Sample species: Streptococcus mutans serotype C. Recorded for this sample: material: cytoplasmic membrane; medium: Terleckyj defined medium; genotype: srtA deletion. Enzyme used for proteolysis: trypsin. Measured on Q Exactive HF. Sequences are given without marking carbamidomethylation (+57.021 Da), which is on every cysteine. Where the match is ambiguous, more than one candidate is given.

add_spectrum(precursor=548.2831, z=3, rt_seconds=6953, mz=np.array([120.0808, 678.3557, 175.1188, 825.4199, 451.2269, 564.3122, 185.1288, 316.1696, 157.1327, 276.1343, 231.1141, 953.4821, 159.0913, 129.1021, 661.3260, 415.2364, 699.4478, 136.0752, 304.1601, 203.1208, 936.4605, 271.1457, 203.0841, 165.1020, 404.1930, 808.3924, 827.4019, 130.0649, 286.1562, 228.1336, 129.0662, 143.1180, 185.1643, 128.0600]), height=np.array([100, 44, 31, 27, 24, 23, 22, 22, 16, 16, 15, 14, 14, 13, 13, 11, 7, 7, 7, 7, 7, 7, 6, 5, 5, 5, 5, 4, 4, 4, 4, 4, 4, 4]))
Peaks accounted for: y1 +R at 175.1188, y2 +E at 304.1601, y3 +F at 451.2269, y4 +L at 564.3122, y5 +N at 678.3557, y6 +F at 825.4199, y7 +Q at 953.4821, b2 +LA at 185.1288, b3 +M at 316.1696, b4 +V at 415.2364, y5-NH3 at 661.3260, y6-NH3 at 808.3924, y7-NH3 at 936.4605, a2 at 157.1327, internal AM at 203.0841, internal MV-CO at 203.1208, internal NL at 228.1336, internal MV at 231.1141, internal FQ at 276.1343, internal FQQ at 404.1930, immonium F at 120.0808
Peptide call: LAMVFQQFNLFER (99%)
Modifications: none | Elemental formula: C77H115N19O19S | Calculated monoisotopic mass: 1641.8337 Da | Intensity explained: 84% | Bond coverage: 10 of 12 | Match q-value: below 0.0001 | Source protein: Amino acid ABC transporter ATP-binding protein (IGS65_005605, A0AAX1K045) | Residues: 82-94